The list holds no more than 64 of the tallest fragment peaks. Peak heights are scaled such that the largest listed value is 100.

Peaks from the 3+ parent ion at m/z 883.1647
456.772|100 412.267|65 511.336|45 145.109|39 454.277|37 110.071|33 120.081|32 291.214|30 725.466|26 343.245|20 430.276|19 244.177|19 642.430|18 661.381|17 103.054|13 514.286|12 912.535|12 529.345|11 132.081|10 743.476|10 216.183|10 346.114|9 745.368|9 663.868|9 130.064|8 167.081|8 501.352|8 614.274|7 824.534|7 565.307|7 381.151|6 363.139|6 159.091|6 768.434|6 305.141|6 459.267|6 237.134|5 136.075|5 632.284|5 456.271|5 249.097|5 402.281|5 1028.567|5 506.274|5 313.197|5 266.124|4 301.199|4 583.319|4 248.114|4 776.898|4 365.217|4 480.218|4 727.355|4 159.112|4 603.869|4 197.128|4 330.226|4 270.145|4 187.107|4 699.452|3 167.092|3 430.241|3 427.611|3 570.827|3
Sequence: [+144.1021]-VVSVLTVVHQDWLN[+0.9840]GK[+144.1021]EYK[+144.1021]
Chance of being right: 0.99
Calculated mass: 2646.4747 Da
Backbone bonds with an ion: 14 of 18
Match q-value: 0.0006
Organism: Homo sapiens
Peak identities: y5 2+ (456.772), b3-H2O (412.267), b4-H2O (511.336), tag ion (145.109), y2 (454.277), immonium H (110.071), y1 (291.214), b6-H2O (725.466), b2 (343.245), b3 (430.276), b1 (244.177), b5 (642.430), b11 2+ (661.381), y6 2+ (514.286), y5 (912.535), b4 (529.345), b6 (743.476), a1 (216.183), y8 2+ (663.868), a4 (501.352), b7-H2O (824.534), y3-H2O (565.307), int HQD (381.151), immonium W (159.091), int GK[+144.1021]E (459.267), int VH (237.134), immonium Y (136.075), a3 (402.281), int HQ (266.124), y3 (583.319), y10-NH3 2+ (776.898), int VHQD (480.218), int VS-CO (159.112), b10 2+ (603.869), int GK[+144.1021] (330.226), int VS (187.107), y7 2+ (570.827)

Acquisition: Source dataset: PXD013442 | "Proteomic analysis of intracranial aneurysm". Sample organism: Homo sapiens. Sample details: material: brain vessel tissue; groups in itraq mix: control and three intracranial aneurysm subgroups (pooled). The peptides come from proteins digested with trypsin. The peptide ions were fragmented by HCD; the mass spectrometer was LTQ Orbitrap.